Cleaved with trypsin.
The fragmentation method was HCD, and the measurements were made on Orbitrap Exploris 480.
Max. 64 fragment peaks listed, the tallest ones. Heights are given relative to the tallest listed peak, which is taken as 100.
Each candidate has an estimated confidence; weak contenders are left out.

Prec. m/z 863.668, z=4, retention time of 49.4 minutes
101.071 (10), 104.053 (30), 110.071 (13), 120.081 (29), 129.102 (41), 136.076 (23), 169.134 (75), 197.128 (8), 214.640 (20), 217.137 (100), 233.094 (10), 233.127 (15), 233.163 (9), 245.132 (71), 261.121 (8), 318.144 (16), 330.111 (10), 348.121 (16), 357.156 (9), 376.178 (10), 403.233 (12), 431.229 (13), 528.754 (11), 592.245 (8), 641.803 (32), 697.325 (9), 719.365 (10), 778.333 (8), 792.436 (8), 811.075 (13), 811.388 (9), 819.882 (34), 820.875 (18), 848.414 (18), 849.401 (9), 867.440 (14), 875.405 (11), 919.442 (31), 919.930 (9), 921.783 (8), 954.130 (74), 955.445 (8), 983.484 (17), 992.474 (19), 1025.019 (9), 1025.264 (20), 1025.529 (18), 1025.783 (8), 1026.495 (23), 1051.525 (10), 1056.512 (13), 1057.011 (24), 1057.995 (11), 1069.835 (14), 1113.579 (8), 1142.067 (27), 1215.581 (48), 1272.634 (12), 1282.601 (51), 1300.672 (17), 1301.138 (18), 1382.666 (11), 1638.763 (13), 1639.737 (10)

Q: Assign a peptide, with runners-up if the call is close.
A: LMMTDPYGIFGIFKAQPMQPEHAEWLAACR [99%]

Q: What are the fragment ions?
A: 101.071 Imm-Q, 104.053 Imm-M, 110.071 Imm-H, 120.081 Imm-F, 136.076 Imm-Y, 217.137 a2+, 233.094 internal MT, 233.127 internal PY-CO, 245.132 b2+, 261.121 internal PY, 318.144 internal PYG, 330.111 internal MTD-H2O, 348.121 internal MTD, 376.178 b3+, 431.229 internal PYGI, 528.754 y9++, 592.245 b5+, 641.803 y11++, 697.325 y12-NH3++, 719.365 y6+, 819.882 y14++, 848.414 y7+, 867.440 y23+++, 875.405 y15-NH3++, 919.442 y8+, 921.783 y24+++, 954.130 y25+++, 983.484 y17++, 992.474 y26+++, 1056.512 y9+, 1057.011 y18++, 1069.835 y28+++, 1142.067 y20++, 1215.581 y21++, 1282.601 y11+, 1300.672 y23++, 1638.763 y14+

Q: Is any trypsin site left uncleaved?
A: Yes, 1; the enzyme did not cut after K14.

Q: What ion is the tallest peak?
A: m/z 217.137 is assigned as a2+, that is, the first 2 residues (LM), charge 1+, minus CO.